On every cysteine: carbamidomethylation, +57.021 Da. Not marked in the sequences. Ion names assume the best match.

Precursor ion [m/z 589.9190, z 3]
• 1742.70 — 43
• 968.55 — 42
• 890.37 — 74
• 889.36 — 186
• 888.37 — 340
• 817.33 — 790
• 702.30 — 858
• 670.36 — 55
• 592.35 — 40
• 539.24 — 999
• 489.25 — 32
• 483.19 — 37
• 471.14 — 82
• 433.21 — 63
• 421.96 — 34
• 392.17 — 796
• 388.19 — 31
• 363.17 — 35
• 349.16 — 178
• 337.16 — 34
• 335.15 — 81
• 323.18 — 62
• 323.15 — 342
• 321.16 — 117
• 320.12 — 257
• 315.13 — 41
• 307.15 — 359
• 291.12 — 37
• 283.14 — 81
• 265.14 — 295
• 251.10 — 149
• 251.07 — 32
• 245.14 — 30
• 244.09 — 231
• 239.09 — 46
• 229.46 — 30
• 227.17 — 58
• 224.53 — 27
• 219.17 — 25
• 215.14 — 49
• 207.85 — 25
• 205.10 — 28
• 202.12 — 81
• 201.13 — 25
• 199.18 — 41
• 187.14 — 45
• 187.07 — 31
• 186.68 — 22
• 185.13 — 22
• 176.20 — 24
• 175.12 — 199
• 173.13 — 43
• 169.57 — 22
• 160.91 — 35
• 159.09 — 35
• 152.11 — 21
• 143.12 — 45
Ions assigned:
  175.12 y(1)
  187.07 internal AD
  205.10 internal GF
  244.09 internal DQ
  315.13 internal DQA
  320.12 b(3)
  335.15 y(2)
  392.17 y(3)
  433.21 internal FGLD
  483.19 internal DYFG
  539.24 y(4)
  702.30 y(5)
  817.33 y(6)
  888.37 y(7)
Proposed peptides:
- DGFFGLDQADYFGCR | 99%
Modifications: only the fixed ones
Formula: C79H106N20O25S
Precursor mass error: -0.4 ppm
Intensity explained: 61%
Bond coverage: 8 of 14
Species: Homo sapiens
Order not fixed by the main ion series: D1-F3, F4-Q8

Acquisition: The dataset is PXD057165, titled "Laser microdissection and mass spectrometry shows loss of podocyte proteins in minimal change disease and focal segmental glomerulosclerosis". Species of origin: Homo sapiens. Sample details: material: kidney glomeruli (laser-microdissected, FFPE biopsy); clinical group: membranous nephropathy. Digestion of the proteins employed trypsin. Instrument | Q Exactive.